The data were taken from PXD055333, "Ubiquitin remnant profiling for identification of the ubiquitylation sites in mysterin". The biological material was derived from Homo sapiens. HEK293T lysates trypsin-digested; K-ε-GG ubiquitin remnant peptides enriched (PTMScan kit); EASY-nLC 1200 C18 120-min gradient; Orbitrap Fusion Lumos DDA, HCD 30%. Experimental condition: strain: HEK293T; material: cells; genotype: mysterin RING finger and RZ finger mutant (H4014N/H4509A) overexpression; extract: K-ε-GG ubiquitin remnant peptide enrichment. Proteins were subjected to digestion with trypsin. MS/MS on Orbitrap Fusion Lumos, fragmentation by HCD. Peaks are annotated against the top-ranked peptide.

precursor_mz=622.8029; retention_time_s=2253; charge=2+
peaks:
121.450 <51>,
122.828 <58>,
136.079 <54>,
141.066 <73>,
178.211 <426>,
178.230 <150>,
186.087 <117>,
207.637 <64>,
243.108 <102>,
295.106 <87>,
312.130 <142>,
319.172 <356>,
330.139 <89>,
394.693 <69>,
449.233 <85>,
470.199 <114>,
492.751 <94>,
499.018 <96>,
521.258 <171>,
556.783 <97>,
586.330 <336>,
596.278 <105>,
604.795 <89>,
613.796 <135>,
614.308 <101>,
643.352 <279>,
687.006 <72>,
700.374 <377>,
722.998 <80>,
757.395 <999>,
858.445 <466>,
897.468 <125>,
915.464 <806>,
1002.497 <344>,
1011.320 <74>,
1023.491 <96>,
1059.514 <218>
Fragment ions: {"b3": 186.087, "b4": 243.108, "b5-H2O": 312.130, "y3": 319.172, "b5": 330.139, "y11-H2O 2+": 449.233, "b7-H2O": 470.199, "y12-H2O 2+": 492.751, "y13-H2O 2+": 521.258, "y6": 586.330, "prec-H2O 2+": 613.796, "y7": 643.352, "y8": 700.374, "y9": 757.395, "y10": 858.445, "y11": 915.464, "y12": 1002.497, "y13": 1059.514}
Candidates:
#1 GGAGSGTGGGPGLGSR	almost certain
PTMs: none; Molecular formula: C48H81N19O20; Calculated mass: 1243.5905 Da; Precursor mass error: +0.6 ppm; Intensity explained: 73%; Precursor neutral mass: 1243.591 Da